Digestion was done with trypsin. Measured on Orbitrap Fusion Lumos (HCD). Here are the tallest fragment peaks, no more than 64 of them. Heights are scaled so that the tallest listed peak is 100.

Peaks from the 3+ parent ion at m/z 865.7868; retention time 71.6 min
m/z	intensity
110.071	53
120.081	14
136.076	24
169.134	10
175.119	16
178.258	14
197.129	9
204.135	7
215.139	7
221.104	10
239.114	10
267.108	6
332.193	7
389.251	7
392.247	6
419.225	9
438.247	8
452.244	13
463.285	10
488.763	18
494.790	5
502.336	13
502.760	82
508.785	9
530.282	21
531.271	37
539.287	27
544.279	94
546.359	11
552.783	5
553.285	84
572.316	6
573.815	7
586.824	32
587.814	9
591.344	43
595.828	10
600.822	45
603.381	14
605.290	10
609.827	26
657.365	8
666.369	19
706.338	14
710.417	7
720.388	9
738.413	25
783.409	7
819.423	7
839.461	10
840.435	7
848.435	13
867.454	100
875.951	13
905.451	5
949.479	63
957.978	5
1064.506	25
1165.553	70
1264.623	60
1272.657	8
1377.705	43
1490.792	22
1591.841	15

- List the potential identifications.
  (tmtpro)-SAQFEHTLLVTDTGC(cam)EILTR
Probability correct: 0.99

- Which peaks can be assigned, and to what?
  867.454 [b5]; 544.279 [b7-H2O(2+)]; 553.285 [b7(2+)]; 502.760 [b6(2+)]; 1165.553 [y10]; 949.479 [y8]; 1264.623 [y11]; 110.071 [immonium H]; 600.822 [b8-H2O(2+)]; 591.344 [b3]; 1377.705 [y12]; 609.827 [b8(2+)]; 738.413 [b4]; 1064.506 [y9]; 1490.792 [y13]; 666.369 [b9(2+)]; 175.119 [y1]; 1591.841 [y14]; 120.081 [immonium F]; 848.435 [y7]; 502.336 [y4]; 239.114 [internal HT]; 839.461 [a5]; 463.285 [b2]; 221.104 [internal HT-H2O]; 197.129 [internal TL-H2O]; 657.365 [b9-H2O(2+)]; 710.417 [a4]; 215.139 [internal TL]; 389.251 [y3]; 267.108 [internal EH]; 392.247 [b1]

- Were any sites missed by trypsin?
  None were missed.

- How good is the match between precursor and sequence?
  The error is +2.0 ppm, given a calculated m/z of 865.7851.

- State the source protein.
  Methionine aminopeptidase 1 (Metap1, Q8BP48), residues 354 to 373 (not unique: other genes encoding it, 1).